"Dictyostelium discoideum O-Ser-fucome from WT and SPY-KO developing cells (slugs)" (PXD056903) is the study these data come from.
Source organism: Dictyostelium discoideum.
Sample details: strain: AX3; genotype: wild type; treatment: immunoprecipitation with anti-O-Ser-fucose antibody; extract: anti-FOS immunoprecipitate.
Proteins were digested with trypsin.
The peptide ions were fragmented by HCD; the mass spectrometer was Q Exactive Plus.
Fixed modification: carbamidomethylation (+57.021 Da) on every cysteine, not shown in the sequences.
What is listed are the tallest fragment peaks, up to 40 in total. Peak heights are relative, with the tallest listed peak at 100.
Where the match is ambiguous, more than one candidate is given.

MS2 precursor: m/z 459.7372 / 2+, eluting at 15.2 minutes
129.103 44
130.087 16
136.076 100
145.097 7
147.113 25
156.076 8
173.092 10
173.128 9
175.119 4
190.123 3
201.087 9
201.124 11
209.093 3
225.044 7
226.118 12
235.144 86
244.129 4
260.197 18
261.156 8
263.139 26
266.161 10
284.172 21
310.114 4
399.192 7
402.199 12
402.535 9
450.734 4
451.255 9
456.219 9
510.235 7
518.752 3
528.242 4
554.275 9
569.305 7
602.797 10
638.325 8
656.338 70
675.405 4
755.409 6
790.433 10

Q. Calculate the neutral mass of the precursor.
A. Using (m/z − 1.00728) × 2, the mass is 917.460 Da.

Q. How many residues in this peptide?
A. A total of 8 residues.

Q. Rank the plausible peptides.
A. YVSIGDHK, probability 99%

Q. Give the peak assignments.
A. 136.076 is immonium Y; 235.144 is a2; 656.338 is y6; 129.103 is y1-H2O; 263.139 is b2; 147.113 is y1; 284.172 is y2; 130.087 is y1-NH3; 201.124 is int SI; 266.161 is y2-H2O; 173.128 is int SI-CO; 456.219 is y4; 638.325 is y6-H2O; 569.305 is y5; 755.409 is y7; 450.734 is precursor-H2O(2+); 310.114 is int GDH

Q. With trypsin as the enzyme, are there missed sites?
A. None.

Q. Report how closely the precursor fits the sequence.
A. The error is -0.9 ppm relative to the theoretical m/z of 459.7376.

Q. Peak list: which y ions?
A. y1, y2, y4, y5, y6 and y7.

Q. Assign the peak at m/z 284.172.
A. m/z 284.172 is due to y2, that is, the last 2 residues (HK), charge 1+.